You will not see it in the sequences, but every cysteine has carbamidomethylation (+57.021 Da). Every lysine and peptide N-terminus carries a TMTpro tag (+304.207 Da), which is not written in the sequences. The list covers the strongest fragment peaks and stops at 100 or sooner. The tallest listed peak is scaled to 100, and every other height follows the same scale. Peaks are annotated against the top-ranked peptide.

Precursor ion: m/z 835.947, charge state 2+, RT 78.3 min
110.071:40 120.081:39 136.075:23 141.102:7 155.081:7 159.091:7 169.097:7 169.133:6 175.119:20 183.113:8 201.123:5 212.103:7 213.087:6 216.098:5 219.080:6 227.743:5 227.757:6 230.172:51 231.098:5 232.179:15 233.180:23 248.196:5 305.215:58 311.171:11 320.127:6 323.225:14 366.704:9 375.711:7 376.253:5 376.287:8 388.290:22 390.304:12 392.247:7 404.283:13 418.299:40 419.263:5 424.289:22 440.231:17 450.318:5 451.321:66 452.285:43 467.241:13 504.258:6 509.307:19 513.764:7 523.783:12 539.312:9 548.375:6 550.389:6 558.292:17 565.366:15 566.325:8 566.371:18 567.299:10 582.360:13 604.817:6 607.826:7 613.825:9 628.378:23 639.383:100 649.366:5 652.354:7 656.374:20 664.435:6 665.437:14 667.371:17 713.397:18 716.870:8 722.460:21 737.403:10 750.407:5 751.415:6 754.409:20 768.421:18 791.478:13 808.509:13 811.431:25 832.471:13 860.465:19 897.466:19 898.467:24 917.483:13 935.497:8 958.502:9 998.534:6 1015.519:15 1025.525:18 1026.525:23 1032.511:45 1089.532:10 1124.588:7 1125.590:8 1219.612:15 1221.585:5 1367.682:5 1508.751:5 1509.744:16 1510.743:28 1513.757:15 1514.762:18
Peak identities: 451.321 y1 +K; 582.360 y2 +M; 639.383 y3 +G; 754.409 y4 +N(+0.98); 811.431 y5 +G; 958.502 y6 +F; 1015.519 y7 +G; 1219.612 y9 +GF; 452.285 b1 +F; 509.307 b2 +G; 656.374 b3 +F; 713.397 b4 +G; 860.465 b5 +F; 917.483 b6 +G; 1032.511 b7 +N(+0.98); 1089.532 b8 +G; 424.289 a1; 628.378 a3; 832.471 a5; 320.127 int(FGN(+0.98)); 120.081 immonium F; 305.215 cleaved tag
Sequence: FGFGFGN(+0.98)GMK
Certainty: confident
Also possible: none close
Mods: deamidation on N7; Formula: C66[13C]14H117N13[15N]4O19S; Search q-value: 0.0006; Species: Homo sapiens; Neutral mass: 1669.879 Da; Stretches of unproven order: none

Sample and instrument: Sample organism: Homo sapiens. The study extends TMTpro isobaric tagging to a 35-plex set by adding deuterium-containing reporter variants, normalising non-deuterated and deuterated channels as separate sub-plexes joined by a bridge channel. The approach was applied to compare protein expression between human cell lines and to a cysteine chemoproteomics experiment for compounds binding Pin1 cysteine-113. Recorded for this sample: material: cells. Protein digestion was performed with trypsin. Method used for fragmentation: HCD.